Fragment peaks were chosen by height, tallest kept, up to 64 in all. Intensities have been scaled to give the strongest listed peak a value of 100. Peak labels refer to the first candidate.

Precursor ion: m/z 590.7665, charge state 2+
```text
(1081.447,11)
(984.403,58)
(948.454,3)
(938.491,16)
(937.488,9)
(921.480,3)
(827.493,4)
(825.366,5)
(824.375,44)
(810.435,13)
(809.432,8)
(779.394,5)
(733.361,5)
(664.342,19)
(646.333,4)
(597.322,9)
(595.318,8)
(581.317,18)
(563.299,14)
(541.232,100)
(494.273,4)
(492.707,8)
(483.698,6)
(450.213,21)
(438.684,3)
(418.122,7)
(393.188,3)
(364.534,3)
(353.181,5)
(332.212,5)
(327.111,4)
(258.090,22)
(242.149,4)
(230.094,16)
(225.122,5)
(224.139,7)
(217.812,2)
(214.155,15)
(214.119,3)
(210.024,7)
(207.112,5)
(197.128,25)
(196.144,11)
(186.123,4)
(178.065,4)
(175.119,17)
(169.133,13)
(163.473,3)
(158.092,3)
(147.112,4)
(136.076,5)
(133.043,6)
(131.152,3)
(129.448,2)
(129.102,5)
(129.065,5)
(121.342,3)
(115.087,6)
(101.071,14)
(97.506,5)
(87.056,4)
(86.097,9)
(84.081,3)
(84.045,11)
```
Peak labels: [(86.097, "Imm-L/I"), (133.043, "Imm-C(cam)"), (158.092, "y1-NH3"), (169.133, "a2"), (175.119, "y1"), (197.128, "b2"), (230.094, "internal PC[Carbamidomethyl]-CO"), (258.090, "internal PC[Carbamidomethyl]"), (393.188, "y3"), (418.122, "internal PC[Carbamidomethyl]C[Carbamidomethyl]"), (450.213, "y4"), (483.698, "y8-H2O++"), (492.707, "y8++"), (541.232, "y9++"), (563.299, "y5"), (646.333, "y6-H2O"), (664.342, "y6"), (824.375, "y7"), (984.403, "y8"), (1081.447, "y9")]
Best match: VPC[Carbamidomethyl]C[Carbamidomethyl]TLGSMR, almost certain, 99%
Monoisotopic mass: 1179.5199 Da; Precursor error: -1.2 ppm; Intensity explained: 60%; Bond coverage: 8 of 9; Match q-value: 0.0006; Observed mass: 1179.518 Da

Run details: Species listed for the study: Leishmania tarentolae and Trypanosoma cruzi cruzi. Cryo-EM study of mitoribosomes purified from the kinetoplastid parasites Leishmania tarentolae and Trypanosoma cruzi. Proteomics of the purified mitoribosome samples identifies their protein composition. The two species are analysed separately, without a treatment comparison. Enzyme: trypsin. Data were collected on Q Exactive.